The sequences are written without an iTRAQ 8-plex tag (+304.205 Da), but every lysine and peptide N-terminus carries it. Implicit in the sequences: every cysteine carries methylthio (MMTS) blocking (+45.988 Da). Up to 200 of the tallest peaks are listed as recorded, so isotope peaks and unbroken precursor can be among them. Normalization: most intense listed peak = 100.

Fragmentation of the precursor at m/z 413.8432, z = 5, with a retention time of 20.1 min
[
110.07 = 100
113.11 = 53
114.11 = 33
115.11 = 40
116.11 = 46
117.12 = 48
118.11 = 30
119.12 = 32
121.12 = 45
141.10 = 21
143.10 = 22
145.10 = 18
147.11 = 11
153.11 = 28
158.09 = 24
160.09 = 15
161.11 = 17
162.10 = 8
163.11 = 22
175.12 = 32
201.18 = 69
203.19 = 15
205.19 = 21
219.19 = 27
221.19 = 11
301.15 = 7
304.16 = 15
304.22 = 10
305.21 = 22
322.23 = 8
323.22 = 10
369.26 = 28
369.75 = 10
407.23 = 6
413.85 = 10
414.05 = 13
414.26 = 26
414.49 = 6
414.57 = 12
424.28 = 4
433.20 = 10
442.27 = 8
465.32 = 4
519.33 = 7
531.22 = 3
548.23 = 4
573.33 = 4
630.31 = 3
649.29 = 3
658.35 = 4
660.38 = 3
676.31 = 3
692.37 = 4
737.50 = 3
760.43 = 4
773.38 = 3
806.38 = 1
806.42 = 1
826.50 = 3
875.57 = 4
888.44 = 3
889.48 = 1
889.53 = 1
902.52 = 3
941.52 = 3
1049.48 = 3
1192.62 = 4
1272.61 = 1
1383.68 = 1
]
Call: KHGGPKDEER
Posterior probability: 0.98
Also possible: none in contention
Modifications: only the fixed ones
Formula: C68[13C]21H149N26[15N]3O26
Calculated monoisotopic mass: 2064.1844 Da
Backbone bonds with an ion: 5 of 9
Protein: Superoxide dismutase [Cu-Zn] (SOD1, P00441)
Residues: 71-80
Order not fixed by the main ion series: H2-K6
Labelled peaks:
* 110.07 = Imm-H
* 113.11 = reporter ion
* 114.11 = reporter ion
* 115.11 = reporter ion
* 116.11 = reporter ion
* 117.12 = reporter ion
* 118.11 = reporter ion
* 119.12 = reporter ion
* 175.12 = y1
* 304.16 = y2
* 305.21 = whole tag
* 369.26 = b1 2+
* 433.20 = y3
* 548.23 = y4
* 737.50 = b1
* 806.42 = int(KDEE)

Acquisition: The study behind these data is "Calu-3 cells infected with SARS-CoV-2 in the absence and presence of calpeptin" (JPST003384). The sample derives from Homo sapiens. The sample: strain: Calu-3; material: cells. The sample was digested using trypsin. Mass spectrometer: TripleTOF 5600.